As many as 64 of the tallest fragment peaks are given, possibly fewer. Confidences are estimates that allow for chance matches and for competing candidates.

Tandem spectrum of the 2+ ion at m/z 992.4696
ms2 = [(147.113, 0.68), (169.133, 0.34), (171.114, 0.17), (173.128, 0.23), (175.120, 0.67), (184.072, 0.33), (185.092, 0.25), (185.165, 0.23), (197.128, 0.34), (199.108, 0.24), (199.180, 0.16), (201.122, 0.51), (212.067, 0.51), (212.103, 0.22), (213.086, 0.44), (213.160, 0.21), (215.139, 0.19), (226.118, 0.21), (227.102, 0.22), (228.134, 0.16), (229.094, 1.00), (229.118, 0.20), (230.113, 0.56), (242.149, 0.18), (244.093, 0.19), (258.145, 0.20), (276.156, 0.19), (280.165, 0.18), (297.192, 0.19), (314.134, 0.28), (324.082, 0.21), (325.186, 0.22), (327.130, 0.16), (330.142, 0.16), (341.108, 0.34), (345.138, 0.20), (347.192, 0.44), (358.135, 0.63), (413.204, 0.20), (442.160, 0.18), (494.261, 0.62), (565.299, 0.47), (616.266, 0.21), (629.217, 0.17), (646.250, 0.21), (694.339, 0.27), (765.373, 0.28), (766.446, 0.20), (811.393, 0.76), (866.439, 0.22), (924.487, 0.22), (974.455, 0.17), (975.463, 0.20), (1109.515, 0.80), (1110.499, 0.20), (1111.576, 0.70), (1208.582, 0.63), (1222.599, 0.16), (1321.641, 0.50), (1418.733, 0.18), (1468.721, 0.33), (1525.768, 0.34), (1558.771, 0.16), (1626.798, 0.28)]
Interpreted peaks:
ion	m/z
y1 +K	147.113
y2 +E	276.156
y3 +A	347.192
y4 +F	494.261
y5 +A	565.299
y6 +E	694.339
y7 +A	765.373
y8 +T	866.439
y10 +DQ	1109.515
y11 +V	1208.582
y12 +L	1321.641
y13 +F	1468.721
y14 +G	1525.768
y15 +T	1626.798
b2 +NN	229.094
b3 +E	358.135
y2-H2O	258.145
b2-NH3	212.067
b3-NH3	341.108
b4-NH3	442.160
b6-NH3	646.250
a3	330.142
internal LV-CO	185.165
internal QT-H2O	212.103
internal LV	213.160
internal QT	230.113
internal NE	244.093
internal NET-H2O	327.130
internal NET	345.138
First choice: NNETGFLVDQTAEAFAEK, 99%
Modifications: none
Elemental formula: C86H130N22O32
Calculated mass: 1982.9222 Da
Explained intensity: 54%
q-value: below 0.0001
Species: Caenorhabditis elegans
Order not shown by the fragments: D9-Q10

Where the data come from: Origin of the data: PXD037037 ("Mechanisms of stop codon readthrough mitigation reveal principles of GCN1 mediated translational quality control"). Species listed for the study: Caenorhabditis elegans and Homo sapiens. Digestion protease: trypsin. Spectra were recorded on Q Exactive HF using HCD fragmentation.